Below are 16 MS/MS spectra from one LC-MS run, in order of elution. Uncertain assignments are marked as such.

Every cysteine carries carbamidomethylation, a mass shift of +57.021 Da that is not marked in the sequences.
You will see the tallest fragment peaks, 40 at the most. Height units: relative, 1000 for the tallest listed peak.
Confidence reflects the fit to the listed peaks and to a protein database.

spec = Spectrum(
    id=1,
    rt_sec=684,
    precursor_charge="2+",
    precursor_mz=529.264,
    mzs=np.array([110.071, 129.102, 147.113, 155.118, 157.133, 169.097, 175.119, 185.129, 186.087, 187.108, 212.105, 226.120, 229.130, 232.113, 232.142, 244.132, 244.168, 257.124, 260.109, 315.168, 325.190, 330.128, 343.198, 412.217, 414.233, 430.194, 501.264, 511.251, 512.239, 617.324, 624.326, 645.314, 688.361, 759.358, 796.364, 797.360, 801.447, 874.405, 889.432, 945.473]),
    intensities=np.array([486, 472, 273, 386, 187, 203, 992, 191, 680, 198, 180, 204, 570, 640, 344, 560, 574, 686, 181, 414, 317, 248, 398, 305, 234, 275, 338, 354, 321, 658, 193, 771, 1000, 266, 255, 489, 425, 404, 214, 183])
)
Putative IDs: {"QPSQAEELR": "toss-up", "PAGM[Oxidation]TKHGSR": "long shot"}
More than one sequence is compatible with the scan.
Annotated peaks, taking the likeliest candidate:
m/z 175.119: y1
m/z 617.324: y5
m/z 512.239: b5
m/z 226.120: b2

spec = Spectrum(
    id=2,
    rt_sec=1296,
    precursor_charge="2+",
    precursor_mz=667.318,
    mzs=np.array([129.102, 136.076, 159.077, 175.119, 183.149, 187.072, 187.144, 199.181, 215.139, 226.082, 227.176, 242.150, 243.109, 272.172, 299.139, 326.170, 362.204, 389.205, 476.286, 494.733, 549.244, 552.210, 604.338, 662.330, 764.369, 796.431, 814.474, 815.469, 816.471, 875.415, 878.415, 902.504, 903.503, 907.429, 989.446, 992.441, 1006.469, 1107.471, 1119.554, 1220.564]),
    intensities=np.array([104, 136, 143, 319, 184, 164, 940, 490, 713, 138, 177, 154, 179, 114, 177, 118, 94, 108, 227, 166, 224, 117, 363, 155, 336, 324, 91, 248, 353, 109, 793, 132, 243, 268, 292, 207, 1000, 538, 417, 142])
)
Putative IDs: {"TPLDPYSQEQR": "long shot", "ILACDDLDEAAK": "long shot"}
More than one sequence is compatible with the scan.
Annotated peaks, taking the likeliest candidate:
m/z 175.119: y1
m/z 907.429: y7
m/z 136.076: imm(Y)
Probable co-eluting peptide: TLIQNCGASTIR [z=2] - b2 215.139, y4 476.286, y6 604.338, y7 764.369, y8 878.415, y9 1006.469, y10 1119.554

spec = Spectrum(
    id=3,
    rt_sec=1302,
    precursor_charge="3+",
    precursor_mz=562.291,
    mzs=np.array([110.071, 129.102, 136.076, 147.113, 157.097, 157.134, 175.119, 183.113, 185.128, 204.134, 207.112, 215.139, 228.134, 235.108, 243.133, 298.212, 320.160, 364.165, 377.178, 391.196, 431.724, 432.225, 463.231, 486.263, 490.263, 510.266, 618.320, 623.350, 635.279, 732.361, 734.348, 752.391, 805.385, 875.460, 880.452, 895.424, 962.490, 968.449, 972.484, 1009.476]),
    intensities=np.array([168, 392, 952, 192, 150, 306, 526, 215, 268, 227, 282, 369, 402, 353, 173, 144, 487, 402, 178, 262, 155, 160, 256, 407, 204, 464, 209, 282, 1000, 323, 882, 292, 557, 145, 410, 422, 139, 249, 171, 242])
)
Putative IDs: {"LTGHLGPVM[Oxidation]CLTVDR": "toss-up"}
Annotated peaks:
m/z 175.119: y1
m/z 215.139: b2
m/z 1009.476: y8
m/z 490.263: y4
m/z 110.071: imm(H)
Probable co-eluting peptide: GVYAVGDVCGK [z=2] - y1 147.113, b2 157.097, y2 204.134, b3 320.160, y3 364.165, b4 391.196, y4 463.231, y6 635.279, y7 734.348, y8 805.385, y9 968.449

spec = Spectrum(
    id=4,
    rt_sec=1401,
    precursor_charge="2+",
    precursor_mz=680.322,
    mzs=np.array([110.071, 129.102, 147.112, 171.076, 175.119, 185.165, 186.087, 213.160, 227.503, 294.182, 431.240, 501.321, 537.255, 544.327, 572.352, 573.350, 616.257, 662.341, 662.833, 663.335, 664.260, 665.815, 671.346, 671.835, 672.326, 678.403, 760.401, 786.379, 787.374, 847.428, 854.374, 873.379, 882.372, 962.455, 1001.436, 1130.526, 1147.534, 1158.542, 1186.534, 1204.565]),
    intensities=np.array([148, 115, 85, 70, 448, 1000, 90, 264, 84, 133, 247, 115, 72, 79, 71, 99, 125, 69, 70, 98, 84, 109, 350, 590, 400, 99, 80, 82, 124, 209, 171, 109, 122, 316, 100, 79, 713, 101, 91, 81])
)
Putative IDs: unknown

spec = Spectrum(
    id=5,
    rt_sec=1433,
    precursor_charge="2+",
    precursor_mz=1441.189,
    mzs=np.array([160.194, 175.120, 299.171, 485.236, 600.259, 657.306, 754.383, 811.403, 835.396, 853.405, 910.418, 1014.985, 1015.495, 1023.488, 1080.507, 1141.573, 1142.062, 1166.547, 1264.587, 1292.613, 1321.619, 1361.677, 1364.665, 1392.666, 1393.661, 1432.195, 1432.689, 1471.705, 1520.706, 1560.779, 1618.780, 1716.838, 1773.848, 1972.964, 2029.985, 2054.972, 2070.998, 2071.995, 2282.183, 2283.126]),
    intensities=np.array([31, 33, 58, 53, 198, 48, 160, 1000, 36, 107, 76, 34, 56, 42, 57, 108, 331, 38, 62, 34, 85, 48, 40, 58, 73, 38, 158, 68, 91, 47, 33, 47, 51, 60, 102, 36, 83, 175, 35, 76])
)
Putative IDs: unknown

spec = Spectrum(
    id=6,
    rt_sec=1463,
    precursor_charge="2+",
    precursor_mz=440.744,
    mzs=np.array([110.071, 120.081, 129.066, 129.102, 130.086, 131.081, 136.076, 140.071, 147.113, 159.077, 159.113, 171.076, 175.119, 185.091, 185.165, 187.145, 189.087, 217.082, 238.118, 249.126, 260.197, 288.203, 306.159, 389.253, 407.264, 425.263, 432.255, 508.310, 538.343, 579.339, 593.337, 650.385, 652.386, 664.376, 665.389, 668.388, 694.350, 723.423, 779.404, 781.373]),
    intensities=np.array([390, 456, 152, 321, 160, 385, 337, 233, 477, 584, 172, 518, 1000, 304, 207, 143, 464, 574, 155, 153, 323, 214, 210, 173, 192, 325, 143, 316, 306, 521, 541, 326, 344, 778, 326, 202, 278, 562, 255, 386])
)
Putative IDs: {"ETAATFLK": "near certain"}
Annotated peaks:
m/z 579.339: y5
m/z 147.113: y1
m/z 120.081: imm(F)
m/z 650.385: y6
m/z 260.197: y2
m/z 129.102: y1-H2O
m/z 508.310: y4
m/z 407.264: y3
m/z 389.253: y3-H2O
m/z 130.086: y1-NH3

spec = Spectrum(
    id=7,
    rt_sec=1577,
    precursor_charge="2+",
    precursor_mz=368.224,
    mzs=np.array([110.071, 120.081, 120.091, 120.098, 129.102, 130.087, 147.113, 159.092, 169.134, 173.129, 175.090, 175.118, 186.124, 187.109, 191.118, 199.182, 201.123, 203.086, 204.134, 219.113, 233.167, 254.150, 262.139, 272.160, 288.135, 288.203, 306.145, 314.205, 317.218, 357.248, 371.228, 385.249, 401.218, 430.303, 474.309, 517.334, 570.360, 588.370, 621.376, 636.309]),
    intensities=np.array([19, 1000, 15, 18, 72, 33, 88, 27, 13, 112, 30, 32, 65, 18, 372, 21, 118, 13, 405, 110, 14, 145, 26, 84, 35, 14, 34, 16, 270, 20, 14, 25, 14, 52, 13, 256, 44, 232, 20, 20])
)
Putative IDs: {"FASLIGK": "very likely"}
Annotated peaks:
m/z 120.081: imm(F)
m/z 204.134: y2
m/z 191.118: a2
m/z 317.218: y3
m/z 517.334: y5
m/z 588.370: y6
m/z 254.150: int. ASL-H2O
m/z 201.123: int. SL
m/z 173.129: int. SL-CO
m/z 219.113: b2
m/z 147.113: y1
m/z 272.160: int. ASL
m/z 129.102: y1-H2O
m/z 186.124: y2-H2O
m/z 430.303: y4
m/z 570.360: y6-H2O
m/z 288.135: b3-H2O
m/z 306.145: b3
m/z 130.087: y1-NH3
m/z 187.109: y2-NH3
m/z 314.205: int. SLI
m/z 401.218: b4-H2O
m/z 371.228: int. SLIG

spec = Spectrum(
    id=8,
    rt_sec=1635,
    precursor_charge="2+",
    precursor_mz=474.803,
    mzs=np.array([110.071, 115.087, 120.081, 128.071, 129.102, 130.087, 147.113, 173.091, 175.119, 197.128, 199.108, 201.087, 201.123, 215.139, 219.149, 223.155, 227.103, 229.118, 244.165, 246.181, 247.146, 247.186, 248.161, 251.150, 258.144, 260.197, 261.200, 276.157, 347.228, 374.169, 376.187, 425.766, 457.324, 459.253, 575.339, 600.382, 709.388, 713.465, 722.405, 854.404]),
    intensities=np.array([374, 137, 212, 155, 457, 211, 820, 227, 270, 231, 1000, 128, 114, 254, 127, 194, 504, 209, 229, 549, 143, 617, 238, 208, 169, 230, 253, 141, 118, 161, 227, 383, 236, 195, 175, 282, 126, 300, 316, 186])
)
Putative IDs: unknown

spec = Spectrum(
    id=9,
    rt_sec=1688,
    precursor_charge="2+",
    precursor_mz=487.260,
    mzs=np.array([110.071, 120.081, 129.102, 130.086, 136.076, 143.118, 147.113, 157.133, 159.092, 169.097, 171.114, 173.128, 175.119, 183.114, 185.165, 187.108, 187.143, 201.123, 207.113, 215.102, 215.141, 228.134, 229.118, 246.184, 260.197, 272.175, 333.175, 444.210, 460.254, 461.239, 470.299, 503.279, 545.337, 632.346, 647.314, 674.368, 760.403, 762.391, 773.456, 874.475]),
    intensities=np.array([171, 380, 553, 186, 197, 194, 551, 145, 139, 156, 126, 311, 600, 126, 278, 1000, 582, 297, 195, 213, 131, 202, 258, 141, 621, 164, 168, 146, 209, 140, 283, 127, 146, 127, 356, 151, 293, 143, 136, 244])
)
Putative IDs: unknown

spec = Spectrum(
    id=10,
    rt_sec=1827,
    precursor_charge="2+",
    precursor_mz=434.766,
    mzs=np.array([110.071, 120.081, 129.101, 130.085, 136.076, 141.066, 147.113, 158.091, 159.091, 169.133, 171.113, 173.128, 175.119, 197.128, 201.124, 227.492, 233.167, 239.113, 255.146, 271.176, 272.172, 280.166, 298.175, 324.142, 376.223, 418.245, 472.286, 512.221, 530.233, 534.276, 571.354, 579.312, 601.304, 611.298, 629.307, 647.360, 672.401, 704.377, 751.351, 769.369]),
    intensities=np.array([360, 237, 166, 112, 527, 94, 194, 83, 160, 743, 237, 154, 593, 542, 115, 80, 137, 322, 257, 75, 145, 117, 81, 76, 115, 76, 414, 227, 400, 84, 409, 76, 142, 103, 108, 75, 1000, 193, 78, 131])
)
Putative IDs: {"LSPVISPR": "likely"}
Annotated peaks:
m/z 175.119: y1
m/z 472.286: y4
m/z 571.354: y5
m/z 255.146: y2-NH3
m/z 173.128: a2
m/z 272.172: y2
m/z 280.166: b3-H2O
m/z 201.124: b2
m/z 158.091: y1-NH3
m/z 298.175: b3

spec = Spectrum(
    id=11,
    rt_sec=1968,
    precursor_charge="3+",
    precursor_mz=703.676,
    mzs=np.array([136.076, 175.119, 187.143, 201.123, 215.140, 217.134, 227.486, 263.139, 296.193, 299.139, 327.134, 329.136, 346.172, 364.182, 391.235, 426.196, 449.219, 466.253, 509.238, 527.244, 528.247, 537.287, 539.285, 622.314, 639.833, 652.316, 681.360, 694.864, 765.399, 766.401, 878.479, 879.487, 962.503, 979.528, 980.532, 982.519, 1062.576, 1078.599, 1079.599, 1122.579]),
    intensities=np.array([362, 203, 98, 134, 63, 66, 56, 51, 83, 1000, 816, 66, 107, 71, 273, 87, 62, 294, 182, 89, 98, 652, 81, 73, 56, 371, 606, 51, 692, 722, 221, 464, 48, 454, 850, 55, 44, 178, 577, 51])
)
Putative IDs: none found
Part of the spectrum fits: YYVTIIDAPGHR [z=2] - y1 175.119, b2 327.134, y4 466.253, y5 537.287, y6 652.316, y7 765.399, y8 878.479, y9 979.528, y10 1078.599

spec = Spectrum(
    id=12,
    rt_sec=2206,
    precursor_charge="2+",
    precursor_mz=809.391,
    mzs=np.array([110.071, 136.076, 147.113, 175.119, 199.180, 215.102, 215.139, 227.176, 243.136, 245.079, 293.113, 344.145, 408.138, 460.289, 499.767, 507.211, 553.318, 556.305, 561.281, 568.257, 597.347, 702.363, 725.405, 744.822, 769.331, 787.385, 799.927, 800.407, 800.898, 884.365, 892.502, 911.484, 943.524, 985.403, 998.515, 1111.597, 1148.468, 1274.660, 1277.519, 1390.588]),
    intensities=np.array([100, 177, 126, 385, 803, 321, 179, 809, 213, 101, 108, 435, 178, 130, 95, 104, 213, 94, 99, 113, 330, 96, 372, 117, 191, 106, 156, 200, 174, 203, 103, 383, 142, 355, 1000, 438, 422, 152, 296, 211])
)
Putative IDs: not identified

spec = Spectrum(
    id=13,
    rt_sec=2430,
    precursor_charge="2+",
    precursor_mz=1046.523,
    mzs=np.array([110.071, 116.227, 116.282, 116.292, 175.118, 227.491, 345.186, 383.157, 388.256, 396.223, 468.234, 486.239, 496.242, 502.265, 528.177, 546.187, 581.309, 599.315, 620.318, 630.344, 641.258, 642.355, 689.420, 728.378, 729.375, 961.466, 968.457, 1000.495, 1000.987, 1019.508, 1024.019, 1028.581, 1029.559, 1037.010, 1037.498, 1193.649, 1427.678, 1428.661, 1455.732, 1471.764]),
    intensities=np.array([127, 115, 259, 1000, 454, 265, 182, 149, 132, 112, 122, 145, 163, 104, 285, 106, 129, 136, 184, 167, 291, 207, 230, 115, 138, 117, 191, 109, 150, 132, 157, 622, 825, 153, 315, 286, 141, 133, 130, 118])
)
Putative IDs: no peptide assigned

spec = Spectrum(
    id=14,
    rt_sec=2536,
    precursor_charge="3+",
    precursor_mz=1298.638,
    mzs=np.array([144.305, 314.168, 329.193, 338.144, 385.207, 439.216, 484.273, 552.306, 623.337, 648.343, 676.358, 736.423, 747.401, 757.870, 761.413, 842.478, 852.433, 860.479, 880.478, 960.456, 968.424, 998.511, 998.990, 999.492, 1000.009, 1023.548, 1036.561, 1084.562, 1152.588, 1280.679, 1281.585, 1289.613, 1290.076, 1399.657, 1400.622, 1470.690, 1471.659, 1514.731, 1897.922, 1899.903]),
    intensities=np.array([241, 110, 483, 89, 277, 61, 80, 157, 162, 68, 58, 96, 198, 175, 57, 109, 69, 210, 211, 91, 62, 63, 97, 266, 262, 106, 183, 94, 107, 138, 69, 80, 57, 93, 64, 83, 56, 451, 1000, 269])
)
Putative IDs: no peptide assigned

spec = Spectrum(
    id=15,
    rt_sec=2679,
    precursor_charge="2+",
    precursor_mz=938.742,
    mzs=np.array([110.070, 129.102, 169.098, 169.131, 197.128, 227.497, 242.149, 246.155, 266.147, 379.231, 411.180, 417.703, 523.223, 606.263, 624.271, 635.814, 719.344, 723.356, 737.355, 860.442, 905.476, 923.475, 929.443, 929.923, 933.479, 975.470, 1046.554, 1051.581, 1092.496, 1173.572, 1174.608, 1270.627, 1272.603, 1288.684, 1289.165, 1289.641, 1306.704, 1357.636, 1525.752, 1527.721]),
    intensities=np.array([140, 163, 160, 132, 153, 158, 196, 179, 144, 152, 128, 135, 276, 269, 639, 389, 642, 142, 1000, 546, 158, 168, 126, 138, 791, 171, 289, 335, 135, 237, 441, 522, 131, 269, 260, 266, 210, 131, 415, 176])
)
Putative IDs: unassigned

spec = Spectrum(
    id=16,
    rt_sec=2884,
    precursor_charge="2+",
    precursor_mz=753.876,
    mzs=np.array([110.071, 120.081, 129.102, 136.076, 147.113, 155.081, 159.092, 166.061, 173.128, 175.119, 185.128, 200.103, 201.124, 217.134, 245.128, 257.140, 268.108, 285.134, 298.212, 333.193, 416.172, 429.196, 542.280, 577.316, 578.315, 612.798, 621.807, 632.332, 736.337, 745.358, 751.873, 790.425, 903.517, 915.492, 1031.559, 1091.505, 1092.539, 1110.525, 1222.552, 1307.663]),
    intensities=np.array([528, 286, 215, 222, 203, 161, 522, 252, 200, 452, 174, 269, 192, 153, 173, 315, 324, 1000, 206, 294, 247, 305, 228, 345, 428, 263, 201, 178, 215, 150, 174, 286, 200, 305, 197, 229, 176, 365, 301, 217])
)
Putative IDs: no confident match

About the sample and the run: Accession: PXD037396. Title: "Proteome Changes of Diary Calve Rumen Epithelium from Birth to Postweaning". The sample was taken from Bos taurus. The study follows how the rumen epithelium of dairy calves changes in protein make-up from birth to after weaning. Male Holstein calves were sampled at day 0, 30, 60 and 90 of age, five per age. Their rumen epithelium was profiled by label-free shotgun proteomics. The digestion used trypsin. Instrument used: Q Exactive HF. Fragmentation used: HCD.